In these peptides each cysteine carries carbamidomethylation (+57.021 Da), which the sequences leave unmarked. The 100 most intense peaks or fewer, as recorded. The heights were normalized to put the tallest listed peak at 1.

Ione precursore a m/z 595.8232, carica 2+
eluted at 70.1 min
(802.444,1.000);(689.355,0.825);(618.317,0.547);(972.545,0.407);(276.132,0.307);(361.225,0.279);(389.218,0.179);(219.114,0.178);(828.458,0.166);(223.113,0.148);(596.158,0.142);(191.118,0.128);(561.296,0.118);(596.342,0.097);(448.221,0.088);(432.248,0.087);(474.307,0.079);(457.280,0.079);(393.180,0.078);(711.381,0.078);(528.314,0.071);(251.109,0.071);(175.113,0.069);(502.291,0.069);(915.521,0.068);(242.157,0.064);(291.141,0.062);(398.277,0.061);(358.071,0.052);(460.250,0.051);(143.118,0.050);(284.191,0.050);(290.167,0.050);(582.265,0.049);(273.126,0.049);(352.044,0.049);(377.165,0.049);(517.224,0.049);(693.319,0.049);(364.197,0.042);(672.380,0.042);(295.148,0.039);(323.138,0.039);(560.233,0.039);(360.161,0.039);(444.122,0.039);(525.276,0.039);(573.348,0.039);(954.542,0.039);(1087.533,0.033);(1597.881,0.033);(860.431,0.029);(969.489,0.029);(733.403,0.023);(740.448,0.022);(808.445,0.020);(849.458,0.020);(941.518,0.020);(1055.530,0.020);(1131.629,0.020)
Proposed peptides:
#1 AFGILAGLASDR	near certain, 99%
PTMs: none
Chemical formula: C53H87N15O16
Precursor mass error: -11.5 ppm
Intensity explained: 62%
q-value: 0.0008
Neutral mass: 1189.632 Da
Order not shown by the fragments: A1-F2, A9-R12
Fragment ions: 802.444 y8, 689.355 y7, 618.317 y6, 972.545 y10, 276.132 b3, 361.225 a4, 389.218 b4, 219.114 b2, 191.118 a2, 561.296 y5, 448.221 y4, 915.521 y9, 573.348 b6, 954.542 y10-H2O

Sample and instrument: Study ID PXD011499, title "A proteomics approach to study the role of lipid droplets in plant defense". Sample organism: Arabidopsis thaliana. Digested with trypsin. Run on TripleTOF 5600.